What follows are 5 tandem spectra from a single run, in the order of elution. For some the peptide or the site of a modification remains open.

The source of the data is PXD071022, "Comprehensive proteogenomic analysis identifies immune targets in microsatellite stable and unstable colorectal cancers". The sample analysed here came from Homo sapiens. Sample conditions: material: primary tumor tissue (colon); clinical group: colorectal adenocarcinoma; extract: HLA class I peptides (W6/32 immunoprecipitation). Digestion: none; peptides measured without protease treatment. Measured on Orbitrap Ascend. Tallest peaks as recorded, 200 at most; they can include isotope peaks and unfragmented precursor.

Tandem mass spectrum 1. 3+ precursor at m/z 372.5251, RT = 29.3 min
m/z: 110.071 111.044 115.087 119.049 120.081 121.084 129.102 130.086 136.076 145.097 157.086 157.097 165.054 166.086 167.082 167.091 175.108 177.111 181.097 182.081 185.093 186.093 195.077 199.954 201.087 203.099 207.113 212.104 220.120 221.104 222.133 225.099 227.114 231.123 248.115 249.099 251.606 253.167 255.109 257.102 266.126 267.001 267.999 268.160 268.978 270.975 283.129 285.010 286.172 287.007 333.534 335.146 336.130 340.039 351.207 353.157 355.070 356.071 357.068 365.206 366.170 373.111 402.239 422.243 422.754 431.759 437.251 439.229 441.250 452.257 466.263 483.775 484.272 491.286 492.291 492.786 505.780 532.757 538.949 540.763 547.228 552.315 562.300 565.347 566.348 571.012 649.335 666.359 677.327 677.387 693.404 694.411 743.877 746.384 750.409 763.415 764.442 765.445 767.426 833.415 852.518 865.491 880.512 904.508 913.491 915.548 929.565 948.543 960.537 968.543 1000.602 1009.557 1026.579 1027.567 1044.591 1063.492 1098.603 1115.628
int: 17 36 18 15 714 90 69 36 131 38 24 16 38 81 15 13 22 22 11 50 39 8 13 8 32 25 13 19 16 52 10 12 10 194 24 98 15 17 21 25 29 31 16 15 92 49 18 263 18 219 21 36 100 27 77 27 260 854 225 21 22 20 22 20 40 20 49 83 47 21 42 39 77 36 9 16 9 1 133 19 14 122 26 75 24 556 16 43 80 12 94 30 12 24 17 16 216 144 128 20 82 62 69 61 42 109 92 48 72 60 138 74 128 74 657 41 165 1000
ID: QHSPNLRTY (90%)
Assignments: imm H (110.071) | imm Y (136.076) | y1+ (182.081) | y3++ (220.120) | b2-H2O+ (248.115) | b2-NH3+ (249.099) | b2+ (266.126) | y2+ (283.129) | b3-H2O+ (335.146) | b3-NH3+ (336.130) | b3+ (353.157) | y3+ (439.229) | b5-NH3+ (547.228) | y4+ (552.315) | y5-NH3+ (649.335) | y5+ (666.359) | b6+ (677.327) | y6-NH3+ (746.384) | y6+ (763.415) | y7-NH3+ (833.415)
Probably co-isolated: FTTAQKRVY (3+, m/z 371.87): y3+ (437.251) | y4+ (565.347) | y5+ (693.404) | y6+ (764.442) | y7+ (865.491)

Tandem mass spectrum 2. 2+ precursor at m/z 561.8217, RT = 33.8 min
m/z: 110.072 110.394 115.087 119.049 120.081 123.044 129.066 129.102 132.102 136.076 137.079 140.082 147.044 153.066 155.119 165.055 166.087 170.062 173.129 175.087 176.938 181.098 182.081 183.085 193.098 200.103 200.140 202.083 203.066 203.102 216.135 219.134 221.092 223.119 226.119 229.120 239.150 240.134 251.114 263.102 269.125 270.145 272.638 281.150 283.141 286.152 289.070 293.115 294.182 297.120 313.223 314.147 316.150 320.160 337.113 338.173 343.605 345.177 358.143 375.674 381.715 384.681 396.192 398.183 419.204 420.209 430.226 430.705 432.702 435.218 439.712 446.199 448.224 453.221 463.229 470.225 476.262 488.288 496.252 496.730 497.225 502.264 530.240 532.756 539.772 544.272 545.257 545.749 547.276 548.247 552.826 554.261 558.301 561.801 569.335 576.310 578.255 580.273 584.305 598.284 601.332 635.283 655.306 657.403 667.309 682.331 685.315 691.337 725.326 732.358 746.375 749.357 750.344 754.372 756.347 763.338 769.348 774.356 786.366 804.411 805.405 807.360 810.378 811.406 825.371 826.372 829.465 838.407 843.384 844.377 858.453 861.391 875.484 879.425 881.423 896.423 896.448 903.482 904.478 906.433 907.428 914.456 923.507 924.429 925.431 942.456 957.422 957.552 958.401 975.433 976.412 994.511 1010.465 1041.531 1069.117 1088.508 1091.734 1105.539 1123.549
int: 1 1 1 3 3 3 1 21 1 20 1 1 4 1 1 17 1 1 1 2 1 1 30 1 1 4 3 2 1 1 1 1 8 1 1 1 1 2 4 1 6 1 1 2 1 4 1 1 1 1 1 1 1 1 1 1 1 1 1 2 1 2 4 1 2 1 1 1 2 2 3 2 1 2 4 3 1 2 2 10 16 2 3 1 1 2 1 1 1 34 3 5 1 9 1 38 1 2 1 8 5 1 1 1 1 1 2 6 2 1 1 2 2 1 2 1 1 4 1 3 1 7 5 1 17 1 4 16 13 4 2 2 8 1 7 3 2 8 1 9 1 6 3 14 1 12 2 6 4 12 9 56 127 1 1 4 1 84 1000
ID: AKLKEMQKF (60%)
Assignments: imm F (120.081) | y1+ (166.087) | b2+ (200.140) | y2+ (294.182) | b3+ (313.223) | precursor-H2O++ (552.826) | y5+ (682.331) | b7+ (829.465) | y7+ (923.507) | b8+ (957.552)

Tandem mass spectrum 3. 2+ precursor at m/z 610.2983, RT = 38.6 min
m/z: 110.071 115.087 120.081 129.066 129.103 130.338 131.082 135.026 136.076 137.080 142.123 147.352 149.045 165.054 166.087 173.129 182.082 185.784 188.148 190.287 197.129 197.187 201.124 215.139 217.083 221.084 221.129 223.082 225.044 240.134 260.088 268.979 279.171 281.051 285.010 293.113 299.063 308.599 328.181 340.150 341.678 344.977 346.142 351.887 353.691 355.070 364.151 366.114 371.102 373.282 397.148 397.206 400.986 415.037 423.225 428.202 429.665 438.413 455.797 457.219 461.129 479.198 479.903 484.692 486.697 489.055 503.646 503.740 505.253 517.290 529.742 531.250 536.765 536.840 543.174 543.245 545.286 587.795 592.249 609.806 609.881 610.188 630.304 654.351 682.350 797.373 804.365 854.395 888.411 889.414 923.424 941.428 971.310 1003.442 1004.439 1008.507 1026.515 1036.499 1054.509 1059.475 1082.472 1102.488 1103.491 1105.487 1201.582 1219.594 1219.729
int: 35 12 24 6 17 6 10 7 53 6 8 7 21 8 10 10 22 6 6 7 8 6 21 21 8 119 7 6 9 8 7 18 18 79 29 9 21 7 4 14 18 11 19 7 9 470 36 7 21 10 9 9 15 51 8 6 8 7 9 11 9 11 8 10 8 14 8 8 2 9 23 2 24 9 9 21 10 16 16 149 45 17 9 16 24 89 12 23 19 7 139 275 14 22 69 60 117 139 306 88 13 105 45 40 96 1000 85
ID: RKMEHDGSLF (99%)
Assignments: imm H (110.071) | imm F (120.081) | y1+ (166.087) | int(DGS) (260.088) | y2+ (279.171) | b5++ (341.678) | int(HDGS) (397.148) | y4+ (423.225) | a4+ (517.290) | b4+ (545.286) | a5+ (654.351) | b5+ (682.350) | b6+ (797.373) | y7+ (804.365) | b7+ (854.395) | b8-H2O+ (923.424) | b8+ (941.428) | a9+ (1026.515) | b9-H2O+ (1036.499) | b9+ (1054.509) | precursor+ (1219.594)

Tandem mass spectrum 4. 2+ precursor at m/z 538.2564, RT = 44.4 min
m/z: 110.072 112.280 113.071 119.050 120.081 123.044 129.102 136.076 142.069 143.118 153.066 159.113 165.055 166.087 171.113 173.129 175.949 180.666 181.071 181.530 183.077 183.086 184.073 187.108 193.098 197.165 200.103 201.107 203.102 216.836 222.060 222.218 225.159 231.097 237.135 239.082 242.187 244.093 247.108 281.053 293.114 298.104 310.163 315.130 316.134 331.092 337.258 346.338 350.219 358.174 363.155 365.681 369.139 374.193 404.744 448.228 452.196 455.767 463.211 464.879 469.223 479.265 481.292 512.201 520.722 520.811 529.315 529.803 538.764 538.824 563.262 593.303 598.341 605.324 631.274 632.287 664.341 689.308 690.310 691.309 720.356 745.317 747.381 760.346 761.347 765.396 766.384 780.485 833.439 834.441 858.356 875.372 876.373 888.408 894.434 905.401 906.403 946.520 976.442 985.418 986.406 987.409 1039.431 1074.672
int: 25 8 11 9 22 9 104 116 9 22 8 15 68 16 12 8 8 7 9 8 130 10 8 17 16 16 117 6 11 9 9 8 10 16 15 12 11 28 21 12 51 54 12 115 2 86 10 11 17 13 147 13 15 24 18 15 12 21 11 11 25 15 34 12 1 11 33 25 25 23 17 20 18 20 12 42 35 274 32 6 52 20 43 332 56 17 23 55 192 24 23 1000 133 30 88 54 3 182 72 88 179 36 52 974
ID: VHLENATEY (90%)
Assignments: imm H (110.072) | imm Y (136.076) | b2+ (237.135) | y2-H2O+ (293.114) | b3+ (350.219) | b7-H2O++ (374.193) | b4+ (479.265) | b5+ (593.303) | b6+ (664.341) | b7-H2O+ (747.381) | b7+ (765.396) | b8+ (894.434) | y8+ (976.442)
Probably co-isolated: AQDAGYRMY (2+, m/z 537.74): b2+ (200.103) | b3+ (315.130) | y3+ (469.223) | y4+ (632.287) | y5+ (689.308) | y6+ (760.346) | y7+ (875.372)

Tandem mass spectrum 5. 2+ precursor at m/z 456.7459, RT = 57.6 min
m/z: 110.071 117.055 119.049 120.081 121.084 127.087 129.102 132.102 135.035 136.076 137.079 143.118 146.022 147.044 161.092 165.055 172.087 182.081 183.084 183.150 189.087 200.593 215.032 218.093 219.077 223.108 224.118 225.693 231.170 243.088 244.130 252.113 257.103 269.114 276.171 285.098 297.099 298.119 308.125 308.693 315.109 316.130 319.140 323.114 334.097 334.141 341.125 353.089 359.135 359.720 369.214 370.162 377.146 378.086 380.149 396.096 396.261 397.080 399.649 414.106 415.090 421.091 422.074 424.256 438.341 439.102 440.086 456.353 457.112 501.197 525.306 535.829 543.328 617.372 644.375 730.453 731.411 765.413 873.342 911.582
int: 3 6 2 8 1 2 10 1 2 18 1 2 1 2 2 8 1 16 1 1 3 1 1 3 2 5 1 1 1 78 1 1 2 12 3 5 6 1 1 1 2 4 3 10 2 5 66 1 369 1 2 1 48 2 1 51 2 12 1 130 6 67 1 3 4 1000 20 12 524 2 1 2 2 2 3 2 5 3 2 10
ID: FKGPITSY (90%)
Assignments: imm F (120.081) | imm F isotope (121.084) | imm Y (136.076) | imm Y isotope (137.079) | y1+ (182.081) | y1+ isotope (183.084) | y2+ (269.114) | b2+ (276.171) | y3+ (370.162) | b5+ (543.328) | b6+ (644.375) | b7+ (731.411) | y7+ (765.413)